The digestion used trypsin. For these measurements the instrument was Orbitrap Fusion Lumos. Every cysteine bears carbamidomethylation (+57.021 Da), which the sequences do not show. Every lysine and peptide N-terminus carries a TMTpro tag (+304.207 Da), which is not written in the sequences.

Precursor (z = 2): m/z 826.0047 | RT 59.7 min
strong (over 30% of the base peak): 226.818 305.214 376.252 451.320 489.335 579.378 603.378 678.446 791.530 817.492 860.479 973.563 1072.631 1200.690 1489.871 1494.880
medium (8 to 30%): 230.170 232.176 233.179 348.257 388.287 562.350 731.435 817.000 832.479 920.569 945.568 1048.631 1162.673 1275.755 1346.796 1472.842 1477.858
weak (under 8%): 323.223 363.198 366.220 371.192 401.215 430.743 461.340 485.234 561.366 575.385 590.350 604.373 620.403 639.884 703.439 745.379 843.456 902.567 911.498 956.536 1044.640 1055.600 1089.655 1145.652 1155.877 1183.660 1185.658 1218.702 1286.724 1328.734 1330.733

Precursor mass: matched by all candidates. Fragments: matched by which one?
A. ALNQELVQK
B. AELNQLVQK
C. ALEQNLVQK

The peptide is ALNQELVQK (A).

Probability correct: 99%
Ions assigned: intact tag 305.214 | a1 348.257 | int. QEL 371.192 | b1 376.252 | y1 451.320 | a2 461.340 | int. LNQE 485.234 | b2 489.335 | y2-H2O 561.366 | y2-NH3 562.350 | a3 575.385 | y2 579.378 | b3 603.378 | y3 678.446 | a4 703.439 | b4 731.435 | y4 791.530 | p-H2O²⁺ 817.000 | p-NH3²⁺ 817.492 | a5 832.479 | b5-NH3 843.456 | b5 860.479 | y5-H2O 902.567 | y5 920.569 | a6 945.568 | b6-NH3 956.536 | b6 973.563 | a7 1044.640 | y6 1048.631 | b7-NH3 1055.600 | b7 1072.631 | y7-NH3 1145.652 | y7 1162.673 | b8-NH3 1183.660 | b8 1200.690 | y8 1275.755